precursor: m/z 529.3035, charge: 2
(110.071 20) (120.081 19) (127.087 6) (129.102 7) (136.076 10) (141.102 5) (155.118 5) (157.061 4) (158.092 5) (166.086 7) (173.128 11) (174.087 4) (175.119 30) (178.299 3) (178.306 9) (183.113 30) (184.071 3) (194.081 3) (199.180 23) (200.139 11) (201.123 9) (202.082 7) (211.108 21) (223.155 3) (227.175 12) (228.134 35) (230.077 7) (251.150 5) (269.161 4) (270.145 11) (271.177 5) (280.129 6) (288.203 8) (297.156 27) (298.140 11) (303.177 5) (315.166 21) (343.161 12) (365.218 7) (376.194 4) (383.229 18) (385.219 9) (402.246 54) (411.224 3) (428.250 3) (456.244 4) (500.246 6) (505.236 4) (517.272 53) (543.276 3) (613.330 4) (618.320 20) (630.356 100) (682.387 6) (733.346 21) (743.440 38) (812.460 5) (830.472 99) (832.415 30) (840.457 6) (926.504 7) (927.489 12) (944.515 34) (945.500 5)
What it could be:
#1 LNSLIDNIR 99%
PTMs: none | Chemical formula: C45H80N14O15 | Calculated mass: 1056.5928 Da | Share of listed intensity explained: 74% | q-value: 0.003 | Peptide ends: one end was not made by the enzyme
Peaks accounted for: y1-NH3 158.092 | int SL-CO 173.128 | int NS-CO 174.087 | y1 175.119 | int SL-H2O 183.113 | int NS-H2O 184.071 | int LI-CO 199.180 | a2 200.139 | int SL 201.123 | int NS 202.082 | b2-NH3 211.108 | int LI 227.175 | b2 228.134 | int DN 230.077 | y2-NH3 271.177 | y2 288.203 | b3-H2O 297.156 | b3-NH3 298.140 | b3 315.166 | int IDN 343.161 | y3-NH3 385.219 | y3 402.246 | b4-NH3 411.224 | b4 428.250 | int LIDN 456.244 | y4-NH3 500.246 | y4 517.272 | y5-NH3 613.330 | y5 630.356 | y6 743.440 | y7-H2O 812.460 | y7 830.472 | y8-H2O 926.504 | y8-NH3 927.489 | y8 944.515

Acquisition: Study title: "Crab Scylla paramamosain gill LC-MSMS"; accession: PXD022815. Sampled organism(s): Scylla paramamosain. Digestion was done with trypsin. Mass spectrometer Orbitrap Fusion Lumos, fragmentation HCD.